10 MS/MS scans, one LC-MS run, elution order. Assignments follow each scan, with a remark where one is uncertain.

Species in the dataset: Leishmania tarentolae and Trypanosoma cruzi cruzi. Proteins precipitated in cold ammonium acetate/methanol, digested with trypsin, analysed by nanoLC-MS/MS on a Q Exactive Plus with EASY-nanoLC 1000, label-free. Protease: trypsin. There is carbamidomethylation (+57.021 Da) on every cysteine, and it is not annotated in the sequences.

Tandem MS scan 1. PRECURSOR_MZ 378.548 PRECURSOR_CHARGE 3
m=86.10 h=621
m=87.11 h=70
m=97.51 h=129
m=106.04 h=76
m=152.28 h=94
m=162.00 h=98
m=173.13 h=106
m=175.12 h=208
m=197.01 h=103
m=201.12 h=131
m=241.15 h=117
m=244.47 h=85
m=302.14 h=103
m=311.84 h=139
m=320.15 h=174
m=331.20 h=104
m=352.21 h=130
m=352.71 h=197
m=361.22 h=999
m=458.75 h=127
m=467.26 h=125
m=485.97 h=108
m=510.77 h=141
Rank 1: LSPDPHRRR [more likely than not]
Precursor neutral mass: 1132.622 Da
Matched peaks:
immonium L/I 86.10
a2 173.13
y1 175.12
b2 201.12
y7^3+ 311.84
y5-17^2+ 352.71
y5^2+ 361.22
y7-17^2+ 458.75
y7^2+ 467.26
y8^2+ 510.77

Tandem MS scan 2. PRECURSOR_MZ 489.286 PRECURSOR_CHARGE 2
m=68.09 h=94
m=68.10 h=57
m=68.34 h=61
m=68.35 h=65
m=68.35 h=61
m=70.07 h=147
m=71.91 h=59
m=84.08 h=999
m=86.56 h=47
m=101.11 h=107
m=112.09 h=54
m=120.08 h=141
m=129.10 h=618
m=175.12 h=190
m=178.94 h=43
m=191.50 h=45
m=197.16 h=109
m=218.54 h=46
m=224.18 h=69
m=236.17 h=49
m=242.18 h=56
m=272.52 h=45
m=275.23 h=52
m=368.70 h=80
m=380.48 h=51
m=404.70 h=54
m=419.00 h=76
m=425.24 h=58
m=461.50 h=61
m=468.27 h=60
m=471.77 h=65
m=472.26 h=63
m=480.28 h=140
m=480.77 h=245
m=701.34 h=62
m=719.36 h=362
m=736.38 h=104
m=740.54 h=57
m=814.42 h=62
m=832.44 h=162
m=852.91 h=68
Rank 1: KLSGNRFR [about even]
Precursor neutral mass: 976.557 Da
Matched peaks:
immonium K-17 84.08
a1 101.11
immonium R-17 112.09
immonium F 120.08
y1 175.12
b2-18 224.18
b2 242.18
y6^2+ 368.70
y7^2+ 425.24
prec-18^2+ 480.28
prec-17^2+ 480.77
y6-17 719.36
y6 736.38
y7-17 832.44

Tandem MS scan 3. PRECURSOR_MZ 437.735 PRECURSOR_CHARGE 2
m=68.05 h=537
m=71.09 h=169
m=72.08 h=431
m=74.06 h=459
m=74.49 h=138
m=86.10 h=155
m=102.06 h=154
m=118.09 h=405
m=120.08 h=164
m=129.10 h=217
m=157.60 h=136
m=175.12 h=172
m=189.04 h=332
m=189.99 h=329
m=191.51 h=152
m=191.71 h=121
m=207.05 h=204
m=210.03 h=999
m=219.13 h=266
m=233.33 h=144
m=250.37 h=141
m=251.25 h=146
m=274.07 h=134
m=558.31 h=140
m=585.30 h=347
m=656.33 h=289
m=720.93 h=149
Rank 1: RAEVEATV [about even]
Precursor neutral mass: 873.455 Da
Matched peaks:
immonium V 72.08
immonium T 74.06
immonium E 102.06
y1 118.09
y2 219.13
b5 585.30
b6 656.33

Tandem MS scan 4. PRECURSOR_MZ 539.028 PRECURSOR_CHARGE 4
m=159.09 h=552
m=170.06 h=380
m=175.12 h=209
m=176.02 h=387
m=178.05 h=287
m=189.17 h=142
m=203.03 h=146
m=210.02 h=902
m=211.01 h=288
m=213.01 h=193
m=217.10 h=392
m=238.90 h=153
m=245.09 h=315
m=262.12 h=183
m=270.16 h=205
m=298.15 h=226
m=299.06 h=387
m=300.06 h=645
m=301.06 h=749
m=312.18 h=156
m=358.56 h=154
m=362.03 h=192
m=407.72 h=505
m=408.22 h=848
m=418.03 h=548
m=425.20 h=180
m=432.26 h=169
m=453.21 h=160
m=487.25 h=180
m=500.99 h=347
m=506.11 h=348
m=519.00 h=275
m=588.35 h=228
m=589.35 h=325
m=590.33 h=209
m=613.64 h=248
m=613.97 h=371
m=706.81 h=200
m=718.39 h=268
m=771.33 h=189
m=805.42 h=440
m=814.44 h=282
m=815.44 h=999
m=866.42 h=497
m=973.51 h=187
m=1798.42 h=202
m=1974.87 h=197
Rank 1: WKPYRYATNPANTSKAER [highly likely]
Share of listed intensity explained: 14%; Bonds covered: 5 of 17; Precursor neutral mass: 2152.083 Da
Matched peaks:
immonium W 159.09
y1 175.12
b2-17 298.15
y9^2+ 487.25
y5 590.33
y16^3+ 613.64
y7 805.42
y9 973.51

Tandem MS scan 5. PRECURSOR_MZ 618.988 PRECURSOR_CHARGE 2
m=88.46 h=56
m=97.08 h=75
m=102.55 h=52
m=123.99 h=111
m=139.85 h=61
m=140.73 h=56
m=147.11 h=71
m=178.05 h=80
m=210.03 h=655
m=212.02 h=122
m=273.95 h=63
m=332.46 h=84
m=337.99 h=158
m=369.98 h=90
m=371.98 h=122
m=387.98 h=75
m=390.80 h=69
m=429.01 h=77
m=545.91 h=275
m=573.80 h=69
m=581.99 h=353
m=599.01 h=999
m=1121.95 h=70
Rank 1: no peptide assigned
Precursor neutral mass: 1235.961 Da

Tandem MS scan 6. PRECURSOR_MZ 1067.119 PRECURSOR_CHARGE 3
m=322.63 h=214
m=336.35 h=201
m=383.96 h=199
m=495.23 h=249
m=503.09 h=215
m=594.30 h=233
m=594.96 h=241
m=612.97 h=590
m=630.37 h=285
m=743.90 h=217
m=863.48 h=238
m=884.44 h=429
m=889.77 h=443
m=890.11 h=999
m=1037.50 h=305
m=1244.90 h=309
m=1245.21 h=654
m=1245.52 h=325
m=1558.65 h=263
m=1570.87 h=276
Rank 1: no reliable match
Precursor neutral mass: 3198.335 Da

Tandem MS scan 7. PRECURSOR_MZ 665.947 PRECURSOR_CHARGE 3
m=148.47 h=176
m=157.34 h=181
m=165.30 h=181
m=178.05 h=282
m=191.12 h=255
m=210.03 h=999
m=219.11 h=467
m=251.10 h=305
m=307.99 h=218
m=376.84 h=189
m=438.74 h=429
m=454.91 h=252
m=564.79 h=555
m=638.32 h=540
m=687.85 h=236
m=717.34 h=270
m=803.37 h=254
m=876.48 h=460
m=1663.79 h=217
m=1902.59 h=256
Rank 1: no peptide assigned
Precursor neutral mass: 1994.819 Da

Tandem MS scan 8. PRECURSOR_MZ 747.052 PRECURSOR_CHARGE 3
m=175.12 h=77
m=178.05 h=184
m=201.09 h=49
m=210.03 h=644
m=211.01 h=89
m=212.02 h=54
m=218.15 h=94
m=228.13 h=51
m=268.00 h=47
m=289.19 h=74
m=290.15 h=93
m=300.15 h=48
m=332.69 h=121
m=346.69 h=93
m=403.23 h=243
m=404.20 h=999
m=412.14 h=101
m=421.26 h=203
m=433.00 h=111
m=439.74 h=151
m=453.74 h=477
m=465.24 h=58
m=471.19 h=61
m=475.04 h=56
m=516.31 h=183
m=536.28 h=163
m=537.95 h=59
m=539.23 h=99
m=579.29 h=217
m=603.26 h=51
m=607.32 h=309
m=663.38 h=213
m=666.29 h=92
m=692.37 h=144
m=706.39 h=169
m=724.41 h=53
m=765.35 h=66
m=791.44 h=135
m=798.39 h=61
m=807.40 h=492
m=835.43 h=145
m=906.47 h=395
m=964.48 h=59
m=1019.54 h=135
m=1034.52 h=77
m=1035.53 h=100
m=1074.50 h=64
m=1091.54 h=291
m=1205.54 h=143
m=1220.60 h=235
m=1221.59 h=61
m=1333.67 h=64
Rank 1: unknown
Precursor neutral mass: 2238.134 Da

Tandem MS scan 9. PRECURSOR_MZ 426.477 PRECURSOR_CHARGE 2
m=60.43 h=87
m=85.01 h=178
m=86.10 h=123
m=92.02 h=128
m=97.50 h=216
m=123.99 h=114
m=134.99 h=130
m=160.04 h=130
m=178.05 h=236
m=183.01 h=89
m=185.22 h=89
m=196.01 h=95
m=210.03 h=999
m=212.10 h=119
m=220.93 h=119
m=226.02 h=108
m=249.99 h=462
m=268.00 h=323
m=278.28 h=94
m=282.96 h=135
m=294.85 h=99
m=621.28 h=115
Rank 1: none found
Precursor neutral mass: 850.939 Da

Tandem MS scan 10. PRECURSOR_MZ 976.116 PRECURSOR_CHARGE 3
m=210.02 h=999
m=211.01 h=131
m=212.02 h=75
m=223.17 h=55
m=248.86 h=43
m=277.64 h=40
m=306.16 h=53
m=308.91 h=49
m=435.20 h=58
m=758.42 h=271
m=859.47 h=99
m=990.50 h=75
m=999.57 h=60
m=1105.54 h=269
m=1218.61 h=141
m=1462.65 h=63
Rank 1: none found
Precursor neutral mass: 2925.326 Da